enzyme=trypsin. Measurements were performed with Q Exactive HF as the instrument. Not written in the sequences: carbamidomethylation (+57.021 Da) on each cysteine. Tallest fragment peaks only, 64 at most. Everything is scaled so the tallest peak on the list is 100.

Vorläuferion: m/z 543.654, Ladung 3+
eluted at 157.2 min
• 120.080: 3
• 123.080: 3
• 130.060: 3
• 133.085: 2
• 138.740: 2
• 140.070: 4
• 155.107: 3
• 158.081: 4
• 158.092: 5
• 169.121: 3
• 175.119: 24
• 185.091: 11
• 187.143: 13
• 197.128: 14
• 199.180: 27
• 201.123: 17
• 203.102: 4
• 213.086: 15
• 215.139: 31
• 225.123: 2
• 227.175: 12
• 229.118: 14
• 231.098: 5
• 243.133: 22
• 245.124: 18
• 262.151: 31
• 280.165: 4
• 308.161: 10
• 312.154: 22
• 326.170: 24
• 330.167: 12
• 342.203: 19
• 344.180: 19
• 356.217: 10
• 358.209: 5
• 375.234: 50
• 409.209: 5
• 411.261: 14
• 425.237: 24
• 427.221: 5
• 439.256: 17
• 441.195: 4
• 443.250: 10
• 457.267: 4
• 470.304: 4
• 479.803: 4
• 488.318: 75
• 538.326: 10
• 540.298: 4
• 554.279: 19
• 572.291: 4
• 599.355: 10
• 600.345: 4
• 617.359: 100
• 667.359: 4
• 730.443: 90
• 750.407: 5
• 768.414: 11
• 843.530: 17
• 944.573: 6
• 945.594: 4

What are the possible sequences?
ETLIDLTIIEILSR
Confidence: 99%

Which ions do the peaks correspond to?
175.12 y1 | 262.15 y2 | 375.23 y3 | 488.32 y4 | 617.36 y5 | 730.44 y6 | 843.53 y7 | 944.57 y8 | 231.10 b2 | 344.18 b3 | 457.27 b4 | 572.29 b5 | 158.09 y1-NH3 | 245.12 y2-NH3 | 358.21 y3-NH3 | 470.30 y4-H2O | 599.36 y5-H2O | 213.09 b2-H2O | 326.17 b3-H2O | 439.26 b4-H2O | 554.28 b5-H2O | 667.36 b6-H2O | 768.41 b7-H2O | 203.10 a2 | 187.14 internal TL-CO | 197.13 internal TL-H2O | 199.18 internal LI-CO | 201.12 internal LS | 215.14 internal TL | 225.12 internal IE-H2O | 227.18 internal LI | 229.12 internal ID | 243.13 internal IE | 312.15 internal DLT-H2O | 330.17 internal DLT | 342.20 internal LID | 356.22 internal IIE | 443.25 internal TLID

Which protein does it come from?
Lipoxygenase (LOC100803358, B3TDK9), residues 760 to 773 (other genes whose proteins hold it: 6).

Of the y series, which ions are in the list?
y1, y2, y3, y4, y5, y6, y7 and y8.